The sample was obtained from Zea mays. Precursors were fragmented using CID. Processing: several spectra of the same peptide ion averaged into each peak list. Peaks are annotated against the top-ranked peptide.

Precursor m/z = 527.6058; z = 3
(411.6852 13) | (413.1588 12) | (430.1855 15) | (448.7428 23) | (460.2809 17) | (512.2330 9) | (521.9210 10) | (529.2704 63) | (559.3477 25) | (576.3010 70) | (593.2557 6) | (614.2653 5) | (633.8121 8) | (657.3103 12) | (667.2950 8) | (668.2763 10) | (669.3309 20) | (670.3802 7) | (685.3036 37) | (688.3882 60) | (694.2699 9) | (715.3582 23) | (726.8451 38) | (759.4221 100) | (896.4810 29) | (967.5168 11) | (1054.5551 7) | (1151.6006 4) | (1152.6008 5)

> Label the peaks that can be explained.
y7: 759.4221
y11 2+: 576.3010
y6: 688.3882
y14 2+: 726.8451
b7: 685.3036
y8: 896.4810
y5: 559.3477
y8 2+: 448.7428
y13 2+: 669.3309
y4: 460.2809
b4: 430.1855
b8 2+: 411.6852
b4-NH3: 413.1588
a7: 657.3103
y9: 967.5168
precursor-NH3 3+: 521.9210
b7-NH3: 668.2763
y12 2+: 633.8121
b7-H2O: 667.2950
y10: 1054.5551
y6-H2O: 670.3802
internal-PSAHAE: 593.2557
b6: 614.2653
y11 iso1: 1152.6008
y11: 1151.6006

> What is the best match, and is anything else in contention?
KDADPSAHAEVTAIR
Match confidence: 99%

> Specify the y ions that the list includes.
y4, y5, y6, y7, y8, y9, y10, y11, y12, y13 and y14.

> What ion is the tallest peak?
Identity of m/z 759.4221: y7 - the last 7 residues (AEVTAIR), charge 1+.